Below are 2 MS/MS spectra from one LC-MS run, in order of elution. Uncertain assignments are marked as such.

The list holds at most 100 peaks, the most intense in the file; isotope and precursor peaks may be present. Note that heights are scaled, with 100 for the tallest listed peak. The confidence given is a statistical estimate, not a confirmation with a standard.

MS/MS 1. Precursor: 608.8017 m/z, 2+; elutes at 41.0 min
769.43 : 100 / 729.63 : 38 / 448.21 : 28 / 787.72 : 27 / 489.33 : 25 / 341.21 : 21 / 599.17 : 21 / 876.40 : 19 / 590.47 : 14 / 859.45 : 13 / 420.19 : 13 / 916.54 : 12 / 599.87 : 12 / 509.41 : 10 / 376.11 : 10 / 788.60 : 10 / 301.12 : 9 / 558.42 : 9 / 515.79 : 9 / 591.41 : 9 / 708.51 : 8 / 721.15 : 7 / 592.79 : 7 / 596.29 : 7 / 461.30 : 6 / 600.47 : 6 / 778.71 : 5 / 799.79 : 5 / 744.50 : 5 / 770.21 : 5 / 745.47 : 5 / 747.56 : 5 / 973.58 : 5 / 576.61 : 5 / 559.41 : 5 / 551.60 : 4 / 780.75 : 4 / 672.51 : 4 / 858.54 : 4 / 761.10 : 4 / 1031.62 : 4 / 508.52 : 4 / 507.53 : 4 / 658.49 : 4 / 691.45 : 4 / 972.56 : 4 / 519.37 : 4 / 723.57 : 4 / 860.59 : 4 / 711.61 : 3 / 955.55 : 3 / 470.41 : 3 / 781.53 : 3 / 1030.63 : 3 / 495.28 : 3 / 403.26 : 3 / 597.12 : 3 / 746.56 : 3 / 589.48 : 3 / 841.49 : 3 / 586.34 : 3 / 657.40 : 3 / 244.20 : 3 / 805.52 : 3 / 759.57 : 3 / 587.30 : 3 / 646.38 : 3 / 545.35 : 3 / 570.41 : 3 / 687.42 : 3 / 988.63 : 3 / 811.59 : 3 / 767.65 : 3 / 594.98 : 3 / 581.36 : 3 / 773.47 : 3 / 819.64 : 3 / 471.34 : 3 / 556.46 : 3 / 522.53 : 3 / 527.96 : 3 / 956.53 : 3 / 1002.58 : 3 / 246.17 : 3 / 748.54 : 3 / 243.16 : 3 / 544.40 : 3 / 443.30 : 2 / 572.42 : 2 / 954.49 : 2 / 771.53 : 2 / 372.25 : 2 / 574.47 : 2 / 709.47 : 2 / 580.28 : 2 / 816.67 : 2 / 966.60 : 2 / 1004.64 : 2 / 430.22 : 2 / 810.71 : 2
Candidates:
#1 N[Deamidated]ANFPYPAPPK [more likely than not, 65%]
#2 NAN[Deamidated]FPYPAPPK [less likely, 30%]
Positional isomers that this scan does not fully resolve.
Peak annotations (top candidate): y(2) 244.20, y(3) 341.21, y(5) 509.41, y(7) 769.43, y(8) 916.54, y(9) 1030.63, y(9)++ 515.79, b(3) 301.12, b(4) 448.21, b(5) 545.35, b(8) 876.40, b(4)-H2O 430.22, b(8)-NH3 859.45, a(4) 420.19, parent-H2O++ 599.87, b(8)-NH3 iso1 860.59

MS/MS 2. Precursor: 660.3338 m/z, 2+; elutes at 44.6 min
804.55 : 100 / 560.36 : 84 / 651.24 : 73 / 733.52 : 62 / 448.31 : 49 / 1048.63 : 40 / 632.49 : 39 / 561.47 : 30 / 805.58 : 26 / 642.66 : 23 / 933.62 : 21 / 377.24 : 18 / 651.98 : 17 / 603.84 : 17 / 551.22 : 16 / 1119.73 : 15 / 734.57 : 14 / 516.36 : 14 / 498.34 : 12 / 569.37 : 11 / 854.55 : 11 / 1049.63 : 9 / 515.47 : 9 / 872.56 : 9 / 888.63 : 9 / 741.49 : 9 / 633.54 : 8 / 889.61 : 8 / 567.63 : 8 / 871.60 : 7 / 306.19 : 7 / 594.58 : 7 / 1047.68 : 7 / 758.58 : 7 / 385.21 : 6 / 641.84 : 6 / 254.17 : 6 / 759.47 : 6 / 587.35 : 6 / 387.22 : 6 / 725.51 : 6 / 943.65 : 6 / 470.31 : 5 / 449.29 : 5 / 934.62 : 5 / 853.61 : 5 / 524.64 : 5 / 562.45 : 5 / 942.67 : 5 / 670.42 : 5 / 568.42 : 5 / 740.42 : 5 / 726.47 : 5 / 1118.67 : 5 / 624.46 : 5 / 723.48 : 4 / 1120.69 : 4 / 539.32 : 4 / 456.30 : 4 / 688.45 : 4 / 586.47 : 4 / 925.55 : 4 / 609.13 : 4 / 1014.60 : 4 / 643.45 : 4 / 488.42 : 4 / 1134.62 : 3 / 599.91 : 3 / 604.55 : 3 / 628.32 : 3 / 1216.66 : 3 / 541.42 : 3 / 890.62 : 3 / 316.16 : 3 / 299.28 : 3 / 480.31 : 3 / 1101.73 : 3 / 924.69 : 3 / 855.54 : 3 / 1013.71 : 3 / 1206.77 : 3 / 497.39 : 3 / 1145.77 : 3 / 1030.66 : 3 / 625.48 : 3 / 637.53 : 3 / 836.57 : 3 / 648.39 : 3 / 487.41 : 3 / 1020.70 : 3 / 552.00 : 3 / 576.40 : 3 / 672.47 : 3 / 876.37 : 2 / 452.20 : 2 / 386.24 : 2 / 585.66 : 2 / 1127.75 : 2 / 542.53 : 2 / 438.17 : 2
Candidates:
#1 LSAN[Deamidated]EATAIAAMR [almost certain, 98%]
Peak annotations: y(2) 306.19, y(3) 377.24, y(4) 448.31, y(5) 561.47, y(6) 632.49, y(7) 733.52, y(8) 804.55, y(9) 933.62, y(10) 1048.63, y(11) 1119.73, y(11)++ 560.36, y(12) 1206.77, y(12)++ 603.84, b(4) 387.22, b(5) 516.36, b(6) 587.35, b(7) 688.45, b(9) 872.56, b(10) 943.65, b(11) 1014.60, b(12) 1145.77, y(10)-H2O 1030.66, y(11)-H2O 1101.73, b(3)-H2O 254.17, b(5)-H2O 498.34, b(6)-H2O 569.37, b(7)-H2O 670.42, b(8)-H2O 741.49, b(9)-H2O 854.55, b(10)-H2O 925.55, b(12)-H2O 1127.75, a(5) 488.42, parent-H2O++ 651.24, y(4) iso1 449.29, y(5) iso1 562.45, y(6) iso1 633.54, y(7) iso1 734.57, y(8) iso1 805.58, y(9) iso1 934.62, y(10) iso1 1049.63, y(11) iso1 1120.69

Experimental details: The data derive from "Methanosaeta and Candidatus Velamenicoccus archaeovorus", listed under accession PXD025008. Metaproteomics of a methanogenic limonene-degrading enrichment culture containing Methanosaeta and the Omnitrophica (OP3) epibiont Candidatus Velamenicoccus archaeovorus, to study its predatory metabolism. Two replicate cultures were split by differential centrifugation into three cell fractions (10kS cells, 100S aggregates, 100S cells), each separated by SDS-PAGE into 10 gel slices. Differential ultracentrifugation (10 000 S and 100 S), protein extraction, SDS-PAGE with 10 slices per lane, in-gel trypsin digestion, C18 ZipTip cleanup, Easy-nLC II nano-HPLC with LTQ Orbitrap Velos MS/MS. Experimental condition: run type: fraction series; organism: Methanosaeta and Candidatus Velamenicoccus archaeovorus (enrichment culture); material: cells; medium: methanogenic medium with limonene as carbon source; fraction: gel slice 10. Peptides were produced with trypsin as the protease. Precursors were fragmented using CID; instrument: LTQ Orbitrap Velos. Fragment masses are of low resolution, good to about 0.5 m/z.